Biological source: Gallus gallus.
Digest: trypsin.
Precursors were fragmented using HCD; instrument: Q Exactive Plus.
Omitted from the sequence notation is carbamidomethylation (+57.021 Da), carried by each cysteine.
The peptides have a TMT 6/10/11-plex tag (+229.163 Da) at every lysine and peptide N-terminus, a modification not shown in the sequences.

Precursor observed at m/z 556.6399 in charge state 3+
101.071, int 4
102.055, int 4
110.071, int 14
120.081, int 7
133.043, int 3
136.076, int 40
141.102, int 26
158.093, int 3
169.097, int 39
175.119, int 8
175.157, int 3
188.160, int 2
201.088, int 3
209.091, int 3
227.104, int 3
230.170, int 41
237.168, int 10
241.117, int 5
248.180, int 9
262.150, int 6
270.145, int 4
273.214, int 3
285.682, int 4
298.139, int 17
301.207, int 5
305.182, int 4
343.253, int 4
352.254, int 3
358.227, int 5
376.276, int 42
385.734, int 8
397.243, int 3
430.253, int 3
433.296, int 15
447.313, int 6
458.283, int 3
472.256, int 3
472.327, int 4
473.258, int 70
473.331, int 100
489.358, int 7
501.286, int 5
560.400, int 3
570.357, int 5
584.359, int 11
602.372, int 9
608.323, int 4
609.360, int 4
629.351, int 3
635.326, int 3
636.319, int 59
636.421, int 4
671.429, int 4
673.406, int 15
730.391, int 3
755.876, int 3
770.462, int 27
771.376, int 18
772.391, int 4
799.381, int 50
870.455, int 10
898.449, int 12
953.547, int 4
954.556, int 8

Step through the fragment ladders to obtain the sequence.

Precursor m/z 556.6399 at 3+ works out to 1666.898 Da neutral mass.

Starting from water plus a proton (19.018), the y series reads from the C-terminus:
y1 376.276: +357.258 = K(+229.16)
y2 473.331: +97.055 = P
y3 602.372: +129.041 = E
y4 673.406: +71.034 = A
y5 770.462: +97.056 = P
Final y -> MH+: 897.44 = a gap that this step does not resolve

b series read N-terminus first; origin at a proton (1.007):
b1 301.207: +300.200 = A with the terminal +229.16
b2 358.227: +57.020 = G
b3 473.258: +115.031 = maybe D
b4 636.319: +163.061 = Y
b5 799.381: +163.062 = Y
b6 898.449: +99.068 = V

Combined: AG<115.031>YYVPAEPK. These steps give only the mass of each gap.

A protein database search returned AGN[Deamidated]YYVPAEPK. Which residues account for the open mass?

The gap of 115.031 is N[Deamidated], calculated 115.027.
The peptide's calculated mass is 1666.897 Da.

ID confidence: 0.99
Peaks accounted for: 102.055 is imm E | 136.076 is imm Y | 141.102 is int. PA-CO | 169.097 is int. PA | 201.088 is int. AE | 209.091 is int. EP-H2O | 227.104 is int. EP | 230.170 is tag ion | 237.168 is y2^2+ | 273.214 is a1 | 298.139 is int. PAE | 301.207 is b1 | 358.227 is b2 | 376.276 is y1 | 385.734 is y5^2+ | 473.258 is b3 | 473.331 is y2 | 584.359 is y3-H2O | 602.372 is y3 | 608.323 is a4 | 636.319 is b4 | 673.406 is y4 | 770.462 is y5 | 799.381 is b5 | 870.455 is a6 | 898.449 is b6